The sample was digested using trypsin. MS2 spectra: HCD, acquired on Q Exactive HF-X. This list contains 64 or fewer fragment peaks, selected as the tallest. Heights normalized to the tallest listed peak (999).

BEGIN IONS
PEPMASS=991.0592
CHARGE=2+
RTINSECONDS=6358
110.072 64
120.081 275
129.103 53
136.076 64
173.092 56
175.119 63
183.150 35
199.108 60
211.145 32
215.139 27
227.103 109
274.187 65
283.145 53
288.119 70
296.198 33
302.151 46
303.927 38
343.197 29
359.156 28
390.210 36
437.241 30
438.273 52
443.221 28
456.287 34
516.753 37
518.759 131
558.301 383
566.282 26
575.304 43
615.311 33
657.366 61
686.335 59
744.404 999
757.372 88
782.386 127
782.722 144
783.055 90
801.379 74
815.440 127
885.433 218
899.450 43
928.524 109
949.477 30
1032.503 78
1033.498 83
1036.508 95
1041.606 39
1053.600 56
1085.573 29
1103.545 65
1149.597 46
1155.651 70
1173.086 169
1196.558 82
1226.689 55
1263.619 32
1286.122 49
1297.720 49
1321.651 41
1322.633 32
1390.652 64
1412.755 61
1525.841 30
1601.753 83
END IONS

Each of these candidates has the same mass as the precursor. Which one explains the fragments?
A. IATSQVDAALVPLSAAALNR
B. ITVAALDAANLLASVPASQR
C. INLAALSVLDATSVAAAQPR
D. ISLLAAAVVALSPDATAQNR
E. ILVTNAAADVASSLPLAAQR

ITVAALDAANLLASVPASQR, labeled B. b and y ions with a match: 1 for A, 16 for B, 1 for C, 2 for D and 1 for E.

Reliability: near certain
Marked peaks:
* 175.119 = y1
* 215.139 = b2
* 296.198 = b3-H2O
* 343.197 = internal TVAA
* 390.210 = y3
* 438.273 = b5-H2O
* 456.287 = b5
* 558.301 = y5
* 657.366 = y6
* 744.404 = y7
* 815.440 = y8
* 928.524 = y9
* 1041.606 = y10
* 1053.600 = b11
* 1155.651 = y11
* 1226.689 = y12
* 1297.720 = y13
* 1412.755 = y14
* 1525.841 = y15
Likely interfering peptide: KEIEDAAQFATADPEPPLEELGYHIYSSDPPFEVR (4+, m/z 990.98): y2 274.187, b6 686.335, b7 757.372, b8 885.433, b9 1032.503, y9 1033.498, b10 1103.545, y10 1196.558, b13 1390.652